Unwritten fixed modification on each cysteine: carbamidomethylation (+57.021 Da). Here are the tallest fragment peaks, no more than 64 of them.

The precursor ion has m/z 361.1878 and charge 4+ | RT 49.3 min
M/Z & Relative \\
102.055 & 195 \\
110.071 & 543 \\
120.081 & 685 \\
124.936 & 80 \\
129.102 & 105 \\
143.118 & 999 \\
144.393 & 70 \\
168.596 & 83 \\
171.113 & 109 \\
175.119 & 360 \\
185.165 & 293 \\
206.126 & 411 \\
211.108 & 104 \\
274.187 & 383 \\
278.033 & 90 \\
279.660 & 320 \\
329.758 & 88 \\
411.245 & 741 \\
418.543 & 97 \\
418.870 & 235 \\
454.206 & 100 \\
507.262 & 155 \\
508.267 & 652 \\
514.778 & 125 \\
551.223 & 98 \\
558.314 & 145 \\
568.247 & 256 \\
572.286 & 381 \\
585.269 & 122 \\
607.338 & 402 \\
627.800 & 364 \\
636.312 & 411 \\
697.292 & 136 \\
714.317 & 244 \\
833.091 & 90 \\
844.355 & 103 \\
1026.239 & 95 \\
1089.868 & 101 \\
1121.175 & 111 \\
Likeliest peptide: AVQDRANEFHVR (prob. 99%)
Modifications: none | Theoretical neutral mass: 1440.7222 Da | Error: -0.1 ppm | Share of listed intensity explained: 60% | Order not fixed by the main ion series: A1-V2, D4-E8
Marked peaks: 175.119: y(1), 274.187: y(2), 411.245: y(3), 206.126: y(3) 2+, 558.314: y(4), 279.660: y(4) 2+, 572.286: y(9) 2+, 636.312: y(10) 2+, 171.113: b(2), 627.800: y(10)-NH3 2+, 143.118: a(2), 102.055: E immonium, 110.071: H immonium, 120.081: F immonium

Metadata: Organisms in this study: Leishmania tarentolae and Trypanosoma cruzi cruzi. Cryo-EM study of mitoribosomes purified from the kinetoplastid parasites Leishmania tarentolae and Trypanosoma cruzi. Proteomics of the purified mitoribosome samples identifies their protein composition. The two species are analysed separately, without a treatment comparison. Protease used: trypsin. Which instrument? Q Exactive.